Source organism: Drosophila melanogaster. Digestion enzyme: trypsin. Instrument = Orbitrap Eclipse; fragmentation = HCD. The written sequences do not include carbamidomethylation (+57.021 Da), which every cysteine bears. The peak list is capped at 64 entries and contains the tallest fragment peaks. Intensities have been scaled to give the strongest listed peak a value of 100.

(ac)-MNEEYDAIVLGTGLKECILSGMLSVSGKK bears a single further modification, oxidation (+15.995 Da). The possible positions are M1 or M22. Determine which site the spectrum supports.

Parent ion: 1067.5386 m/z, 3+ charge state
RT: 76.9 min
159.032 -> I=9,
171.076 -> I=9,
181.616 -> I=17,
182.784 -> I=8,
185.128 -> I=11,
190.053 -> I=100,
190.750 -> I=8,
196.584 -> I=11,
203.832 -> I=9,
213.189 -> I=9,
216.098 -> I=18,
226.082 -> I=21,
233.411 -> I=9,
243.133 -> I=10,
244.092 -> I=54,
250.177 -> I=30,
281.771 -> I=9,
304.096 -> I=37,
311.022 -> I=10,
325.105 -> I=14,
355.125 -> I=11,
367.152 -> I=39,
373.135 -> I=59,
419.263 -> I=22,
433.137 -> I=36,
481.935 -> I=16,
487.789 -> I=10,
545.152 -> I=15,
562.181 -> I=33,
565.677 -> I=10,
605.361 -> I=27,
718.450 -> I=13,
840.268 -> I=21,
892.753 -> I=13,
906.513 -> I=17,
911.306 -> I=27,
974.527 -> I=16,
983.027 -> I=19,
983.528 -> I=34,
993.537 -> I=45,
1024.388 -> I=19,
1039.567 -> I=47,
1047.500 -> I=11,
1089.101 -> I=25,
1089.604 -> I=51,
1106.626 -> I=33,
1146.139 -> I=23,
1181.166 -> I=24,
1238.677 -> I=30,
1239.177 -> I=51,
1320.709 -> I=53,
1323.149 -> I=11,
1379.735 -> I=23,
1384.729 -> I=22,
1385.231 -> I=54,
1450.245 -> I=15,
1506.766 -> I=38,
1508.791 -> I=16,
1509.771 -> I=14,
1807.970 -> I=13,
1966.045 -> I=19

A modification at M1 accounts for b1 at 190.053, y10 at 993.537 and y20²⁺ at 1039.567, whereas one at M22 does not. The modification is located at M1, i.e. (ac)-M(ox)NEEYDAIVLGTGLKECILSGMLSVSGKK.

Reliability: 0.99
Fragment matches:
  419.263 y4
  605.361 y6
  718.450 y7
  906.513 y9
  993.537 y10
  1106.626 y11
  1379.735 y13
  1508.791 y14
  983.027 y19²⁺
  1039.567 y20²⁺
  1089.101 y21²⁺
  1181.166 y23²⁺
  1238.677 y24²⁺
  1384.729 y26²⁺
  190.053 b1
  304.096 b2
  433.137 b3
  562.181 b4
  840.268 b6
  911.306 b7
  1024.388 b8
  1089.604 y11-NH3
  545.152 b4-NH3
  185.128 internal AI
  216.098 internal GTG
  226.082 internal NE-H2O
  244.092 internal NE
  355.125 internal NEE-H2O
  373.135 internal NEE
  983.528 y19²⁺ M+1
  1239.177 y24²⁺ M+1
  1385.231 y26²⁺ M+1